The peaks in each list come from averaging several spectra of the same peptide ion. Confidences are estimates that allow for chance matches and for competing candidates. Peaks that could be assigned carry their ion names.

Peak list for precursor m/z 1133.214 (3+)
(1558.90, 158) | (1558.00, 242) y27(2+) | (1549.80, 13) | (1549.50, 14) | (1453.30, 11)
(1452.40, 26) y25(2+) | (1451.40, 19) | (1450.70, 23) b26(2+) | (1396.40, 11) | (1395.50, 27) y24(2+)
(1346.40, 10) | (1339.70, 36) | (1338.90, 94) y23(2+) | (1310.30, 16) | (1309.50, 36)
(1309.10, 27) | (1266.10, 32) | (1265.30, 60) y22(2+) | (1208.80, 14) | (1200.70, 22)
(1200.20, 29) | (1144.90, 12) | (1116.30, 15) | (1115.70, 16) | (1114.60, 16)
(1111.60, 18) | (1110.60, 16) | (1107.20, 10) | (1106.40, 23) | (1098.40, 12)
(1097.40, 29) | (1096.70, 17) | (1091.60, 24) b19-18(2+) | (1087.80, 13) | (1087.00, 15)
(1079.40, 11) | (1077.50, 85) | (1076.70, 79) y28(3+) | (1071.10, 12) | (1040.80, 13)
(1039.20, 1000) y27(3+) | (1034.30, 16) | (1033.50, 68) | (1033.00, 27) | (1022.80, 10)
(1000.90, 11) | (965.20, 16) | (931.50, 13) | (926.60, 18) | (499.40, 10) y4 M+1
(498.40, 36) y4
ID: GIIPNNLFLQDEDEDEDELSGKSPEDLPLR
Match probability: 0.90
PTMs: none
Monoisotopic mass: 3396.6209 Da
Order not shown by the fragments: G1-I2, P4-N5, L9-D26, L27-R30

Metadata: The origin of the sample is Rattus norvegicus. These are CID spectra. Fragment tolerance: 0.5 m/z.